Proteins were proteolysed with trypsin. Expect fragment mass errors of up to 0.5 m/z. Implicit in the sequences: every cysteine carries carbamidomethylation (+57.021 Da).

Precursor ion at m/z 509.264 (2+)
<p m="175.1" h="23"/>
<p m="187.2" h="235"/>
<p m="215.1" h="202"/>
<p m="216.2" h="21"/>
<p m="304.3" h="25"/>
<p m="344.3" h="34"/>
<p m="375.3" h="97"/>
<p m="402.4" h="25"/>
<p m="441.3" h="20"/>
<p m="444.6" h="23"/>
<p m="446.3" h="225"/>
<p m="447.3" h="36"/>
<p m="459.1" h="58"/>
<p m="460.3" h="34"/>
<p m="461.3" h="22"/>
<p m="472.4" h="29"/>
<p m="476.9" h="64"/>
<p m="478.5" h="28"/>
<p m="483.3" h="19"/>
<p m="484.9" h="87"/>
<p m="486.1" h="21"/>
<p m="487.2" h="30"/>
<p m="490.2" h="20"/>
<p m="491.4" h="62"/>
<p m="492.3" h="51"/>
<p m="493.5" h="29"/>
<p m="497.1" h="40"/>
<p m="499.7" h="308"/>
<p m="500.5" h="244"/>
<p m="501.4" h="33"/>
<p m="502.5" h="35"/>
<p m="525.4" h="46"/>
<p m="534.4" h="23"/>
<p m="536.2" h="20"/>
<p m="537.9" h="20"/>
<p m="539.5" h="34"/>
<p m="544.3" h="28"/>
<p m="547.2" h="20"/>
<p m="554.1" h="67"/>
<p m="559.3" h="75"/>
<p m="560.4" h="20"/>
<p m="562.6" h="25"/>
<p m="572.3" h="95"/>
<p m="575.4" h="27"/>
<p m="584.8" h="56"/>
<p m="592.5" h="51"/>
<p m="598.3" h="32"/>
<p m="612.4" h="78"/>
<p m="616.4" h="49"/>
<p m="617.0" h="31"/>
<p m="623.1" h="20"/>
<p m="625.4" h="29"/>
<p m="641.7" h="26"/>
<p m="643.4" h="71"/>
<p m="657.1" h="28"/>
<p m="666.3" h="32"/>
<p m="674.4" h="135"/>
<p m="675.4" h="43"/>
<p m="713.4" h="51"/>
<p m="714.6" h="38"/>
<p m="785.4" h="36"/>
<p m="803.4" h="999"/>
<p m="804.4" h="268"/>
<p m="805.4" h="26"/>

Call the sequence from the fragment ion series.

The neutral mass is 1016.513 Da for the 2+ precursor at m/z 509.264.

y ions read from the C-terminal end; the starting point is water plus a proton (19.018):
y1 175.1: +156.1 = R
y2 304.3: +129.2 = E
y3 375.3: +71.0 = A
y4 446.3: +71.0 = A
y5 559.3: +113.0 = L/I
y6 674.4: +115.1 = D
y7 803.4: +129.0 = E
Last y -> MH+ (whole peptide): 214.1 = a gap that could be D + V, or L/I + T

From a start of one proton (1.007), the b ions read from the N-terminal end:
b2 215.1: +214.1 = a gap that could be D + V, or L/I + T
b3 344.3: +129.2 = E
b5 572.3: +228.0 = a gap that could be D + L/I, or E + V, or M + P, or N + N
b6 643.4: +71.1 = A
End of the b ladder to MH+ - H2O: 356.1 = an unassigned stretch

What the steps support is [214.1]EDLAAER; they leave the rest open. L stands for leucine or isoleucine, which have the same mass.

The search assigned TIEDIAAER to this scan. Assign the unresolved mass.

Gap 214.1 -> TI (214.132)
Total: 1016.514 Da calculated, 1016.513 Da from the precursor.

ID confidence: 0.99
Annotation: 175.1 -> y1 +R; 304.3 -> y2 +E; 375.3 -> y3 +A; 446.3 -> y4 +A; 559.3 -> y5 +I; 674.4 -> y6 +D; 803.4 -> y7 +E; 215.1 -> b2 +TI; 344.3 -> b3 +E; 572.3 -> b5 +DI; 643.4 -> b6 +A; 785.4 -> y7-H2O; 441.3 -> b4-H2O; 625.4 -> b6-H2O; 187.2 -> a2; 447.3 -> y4 iso1; 560.4 -> y5 iso1; 675.4 -> y6 iso1; 804.4 -> y7 iso1